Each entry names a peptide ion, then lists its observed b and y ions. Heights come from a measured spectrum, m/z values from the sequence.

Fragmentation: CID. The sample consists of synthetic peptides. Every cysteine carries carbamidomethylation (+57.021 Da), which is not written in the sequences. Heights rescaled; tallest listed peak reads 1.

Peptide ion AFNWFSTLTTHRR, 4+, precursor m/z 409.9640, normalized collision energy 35
156.765|0.01(y3(3+))  166.114|0.01(y2(2+))  175.119|0.02(y1)  190.447|0.02(y4(3+))  219.113|0.14(b2)  224.130|0.01(y5(3+))  261.824|0.02(y6(3+))  285.167|0.02(y4(2+))
295.507|0.05(y7(3+))  324.518|0.16(y8(3+))  331.220|0.01(y2)  333.156|0.04(b3)  335.691|0.09(y5(2+))  392.233|0.32(y6(2+))  435.567|0.02(y10(3+))  442.757|0.29(y7(2+))
473.581|0.24(y11(3+))  486.273|1.00(y8(2+))  488.246|0.08(b12(3+))  519.235|0.03(b4)  522.604|0.05(y12(3+))  569.327|0.01(y4)  652.847|0.01(y10(2+))  666.303|0.04(b5)
670.374|0.01(y5)  709.868|0.01(y11(2+))  854.383|0.01(b7)

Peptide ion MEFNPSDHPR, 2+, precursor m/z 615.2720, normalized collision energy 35
175.119|0.01(y1)  261.090|0.20(b2)  272.172|0.17(y2)  306.148|0.01(y5(2+))  354.675|0.14(y6(2+))  408.159|0.10(b3)  409.231|0.27(y3)  411.696|0.06(y7(2+))
479.690|0.01(b8(2+))  485.230|0.42(y8(2+))  522.202|0.16(b4)  524.258|0.04(y4)  528.216|0.01(b9(2+))  549.752|0.08(y9(2+))  611.290|0.01(y5)  619.254|0.01(b5)
706.286|0.01(b6)  708.342|1.00(y6)  821.313|0.09(b7)  822.385|0.28(y7)  958.372|0.19(b8)  969.454|0.23(y8)  1055.425|0.01(b9)  1098.496|0.02(y9)

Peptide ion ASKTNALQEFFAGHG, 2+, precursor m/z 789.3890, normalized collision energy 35
270.120|0.17(y3)  287.171|0.13(b3)  341.157|0.21(y4)  388.219|0.13(b4)  407.725|0.01(b8(2+))  472.246|0.14(b9(2+))  488.225|0.37(y5)  502.262|0.11(b5)
503.243|0.07(y9(2+))  573.299|0.26(b6)  619.314|0.08(b11(2+))  635.294|0.50(y6)  646.307|0.03(y12(2+))  686.383|0.52(b7)  710.354|0.60(y13(2+))  751.873|1.00(b14(2+))
753.870|0.36(y14(2+))  764.336|0.72(y7)  814.442|0.24(b8)  892.395|0.64(y8)  943.484|0.28(b9)  1005.479|0.85(y9)  1076.516|0.47(y10)  1090.553|0.23(b10)
1190.559|0.61(y11)  1237.621|0.25(b11)  1291.607|0.72(y12)  1308.658|0.26(b12)  1365.680|0.21(b13)  1419.702|0.01(y13)

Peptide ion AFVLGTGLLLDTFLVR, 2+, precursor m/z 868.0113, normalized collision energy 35
274.187|0.04(y2)  318.181|0.06(b3)  387.271|0.26(y3)  431.265|0.05(b4)  534.340|0.44(y4)  573.848|0.04(y10(2+))  589.334|0.06(b6)  635.388|0.81(y5)
709.424|0.32(y13(2+))  750.414|1.00(y6)  759.440|0.33(b8)  872.524|0.04(b9)  976.583|0.68(y8)  985.608|0.52(b10)  1089.667|0.21(y9)  1100.635|0.14(b11)
1146.688|0.47(y10)  1201.683|0.24(b12)  1247.736|0.23(y11)  1304.757|0.36(y12)  1461.835|0.12(b14)  1560.904|0.06(b15)

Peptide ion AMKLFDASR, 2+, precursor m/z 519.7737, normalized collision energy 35
175.119|0.06(y1)  203.085|0.02(b2)  262.151|0.02(y2)  296.170|0.01(b5(2+))  298.145|0.01(y5(2+))  331.180|0.09(b3)  333.188|0.35(y3)  354.687|0.01(y6(2+))
389.202|0.01(b7(2+))  418.735|1.00(y7(2+))  444.264|0.46(b4)  448.215|0.18(y4)  484.255|0.13(y8(2+))  591.332|0.09(b5)  595.283|0.97(y5)  706.359|0.27(b6)
708.367|0.99(y6)  777.396|0.02(b7)  836.462|0.23(y7)  864.428|0.03(b8)  967.503|0.01(y8)

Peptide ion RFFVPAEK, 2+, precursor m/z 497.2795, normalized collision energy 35
147.113|0.08(y1)  272.160|0.01(y5(2+))  275.660|0.01(b4(2+))  276.155|0.11(y2)  304.177|0.01(b2)  324.187|0.04(b5(2+))  345.695|0.01(y6(2+))  347.193|0.08(y3)
359.705|0.01(b6(2+))  419.229|0.01(y7(2+))  424.227|0.02(b7(2+))  444.245|0.62(y4)  451.245|0.08(b3)  543.314|0.04(y5)  550.314|0.97(b4)  647.366|0.03(b5)
690.382|0.09(y6)  718.404|0.62(b6)  837.451|0.08(y7)  847.446|1.00(b7)

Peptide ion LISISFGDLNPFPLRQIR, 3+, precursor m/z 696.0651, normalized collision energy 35
227.175|0.03(b2)  288.203|0.01(y2)  314.207|0.02(b3)  343.227|0.01(y5(2+))  391.753|0.01(y6(2+))  416.262|0.01(y3)  427.292|0.01(b4)  465.288|0.01(y7(2+))
513.814|0.02(y8(2+))  514.324|0.03(b5)  570.835|0.02(y9(2+))  572.363|0.01(y4)  627.378|0.05(y10(2+))  661.392|0.01(b6)  684.891|0.04(y11(2+))  713.402|0.20(y12(2+))
718.413|0.01(b7)  782.500|0.01(y6)  786.936|0.19(y13(2+))  830.452|0.40(y14(2+))  833.440|0.01(b8)  886.994|0.09(y15(2+))  930.510|1.00(y16(2+))  946.524|0.01(b9)
956.538|0.01(b17(2+))  987.052|0.01(y17(2+))  1026.621|0.01(y8)  1060.567|0.01(b10)  1140.664|0.01(y9)  1157.620|0.01(b11)  1253.748|0.01(y10)  1304.688|0.01(b12)
1425.796|0.01(y12)